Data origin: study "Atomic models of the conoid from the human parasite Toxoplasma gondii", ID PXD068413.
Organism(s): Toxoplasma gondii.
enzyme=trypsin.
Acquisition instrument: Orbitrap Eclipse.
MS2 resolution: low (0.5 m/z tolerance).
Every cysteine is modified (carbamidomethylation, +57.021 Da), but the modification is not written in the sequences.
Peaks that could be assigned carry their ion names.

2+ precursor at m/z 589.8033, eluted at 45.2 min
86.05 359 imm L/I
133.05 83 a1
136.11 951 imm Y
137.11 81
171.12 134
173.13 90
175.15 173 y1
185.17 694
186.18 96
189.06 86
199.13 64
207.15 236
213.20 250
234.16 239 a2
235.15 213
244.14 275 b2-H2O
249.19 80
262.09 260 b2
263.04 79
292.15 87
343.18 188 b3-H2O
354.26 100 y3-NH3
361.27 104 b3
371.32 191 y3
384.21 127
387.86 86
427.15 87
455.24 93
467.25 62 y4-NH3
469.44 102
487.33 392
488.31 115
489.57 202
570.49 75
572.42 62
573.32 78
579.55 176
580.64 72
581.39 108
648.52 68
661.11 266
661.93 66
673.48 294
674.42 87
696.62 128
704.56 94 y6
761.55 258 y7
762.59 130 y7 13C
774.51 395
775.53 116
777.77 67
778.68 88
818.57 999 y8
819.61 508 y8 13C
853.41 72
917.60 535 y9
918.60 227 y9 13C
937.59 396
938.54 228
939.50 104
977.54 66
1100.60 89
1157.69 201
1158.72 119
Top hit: CTVGGGYLPVR 99%
Mods: only the fixed ones
Formula: C51H83N15O15S
Precursor mass error: +0.6 ppm
Cleavages seen: 6 of 10